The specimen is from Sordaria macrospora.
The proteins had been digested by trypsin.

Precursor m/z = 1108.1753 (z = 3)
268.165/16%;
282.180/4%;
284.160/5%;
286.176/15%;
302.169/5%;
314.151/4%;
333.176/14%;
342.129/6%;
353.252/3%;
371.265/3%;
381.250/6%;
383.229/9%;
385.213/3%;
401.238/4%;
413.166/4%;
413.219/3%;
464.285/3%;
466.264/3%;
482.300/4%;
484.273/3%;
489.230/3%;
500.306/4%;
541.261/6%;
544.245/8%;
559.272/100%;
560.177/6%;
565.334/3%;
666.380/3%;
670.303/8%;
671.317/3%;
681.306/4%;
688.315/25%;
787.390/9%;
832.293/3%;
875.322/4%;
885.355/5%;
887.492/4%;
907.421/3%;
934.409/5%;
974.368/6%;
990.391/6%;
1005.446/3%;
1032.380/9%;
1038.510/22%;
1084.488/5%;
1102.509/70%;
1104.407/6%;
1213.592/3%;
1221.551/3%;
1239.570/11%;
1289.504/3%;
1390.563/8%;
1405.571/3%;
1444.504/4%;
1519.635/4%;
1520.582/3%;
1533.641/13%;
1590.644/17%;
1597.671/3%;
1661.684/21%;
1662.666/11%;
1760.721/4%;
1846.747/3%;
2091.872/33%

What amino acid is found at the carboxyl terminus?
K = lysine.

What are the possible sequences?
  VVSLTTTNAETNPFSVAAEC(triox)HPAM(ox)VEPEDAK (highly likely)

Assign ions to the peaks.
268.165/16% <b(3)-H2O>;
282.180/4% <unassigned>;
284.160/5% <internal SLT-H2O>;
286.176/15% <b(3)>;
302.169/5% <internal SLT>;
314.151/4% <unassigned>;
333.176/14% <y(3)>;
342.129/6% <internal PED>;
353.252/3% <unassigned>;
371.265/3% <unassigned>;
381.250/6% <b(4)-H2O>;
383.229/9% <unassigned>;
385.213/3% <unassigned>;
401.238/4% <internal VSLT>;
413.166/4% <internal PEDA>;
413.219/3% <unassigned>;
464.285/3% <unassigned>;
466.264/3% <unassigned>;
482.300/4% <b(5)-H2O>;
484.273/3% <unassigned>;
489.230/3% <unassigned>;
500.306/4% <b(5)>;
541.261/6% <y(5)-H2O>;
544.245/8% <internal PAM(ox)VE>;
559.272/100% <y(5)>;
560.177/6% <unassigned>;
565.334/3% <unassigned>;
666.380/3% <unassigned>;
670.303/8% <y(6)-H2O>;
671.317/3% <unassigned>;
681.306/4% <unassigned>;
688.315/25% <y(6)>;
787.390/9% <y(7)>;
832.293/3% <unassigned>;
875.322/4% <unassigned>;
885.355/5% <unassigned>;
887.492/4% <b(9)>;
907.421/3% <unassigned>;
934.409/5% <y(8)>;
974.368/6% <unassigned>;
990.391/6% <unassigned>;
1005.446/3% <y(9)>;
1032.380/9% <unassigned>;
1038.510/22% <y(10)-CH4SO>;
1084.488/5% <y(10)-H2O>;
1102.509/70% <y(10)>;
1104.407/6% <unassigned>;
1213.592/3% <b(12)-H2O>;
1221.551/3% <y(11)-H2O>;
1239.570/11% <y(11)>;
1289.504/3% <unassigned>;
1390.563/8% <y(12)>;
1405.571/3% <unassigned>;
1444.504/4% <unassigned>;
1519.635/4% <unassigned>;
1520.582/3% <unassigned>;
1533.641/13% <unassigned>;
1590.644/17% <y(14)>;
1597.671/3% <y(15)-CH4SO>;
1661.684/21% <y(15)>;
1662.666/11% <unassigned>;
1760.721/4% <y(16)>;
1846.747/3% <unassigned>;
2091.872/33% <y(19)>

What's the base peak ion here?
That's y(5) at m/z 559.272, in other words the last 5 residues (PEDAK), charge 1+.

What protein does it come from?
Dienelactone hydrolase domain-containing protein (SMACR_05023, A0A8S9A2Q1), residues 230 to 260.

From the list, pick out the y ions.
y3, y5, y6, y7, y8, y9, y10, y11, y12, y14, y15, y16 and y19.

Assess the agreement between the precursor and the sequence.
Computed m/z 1108.1745, giving +0.7 ppm error.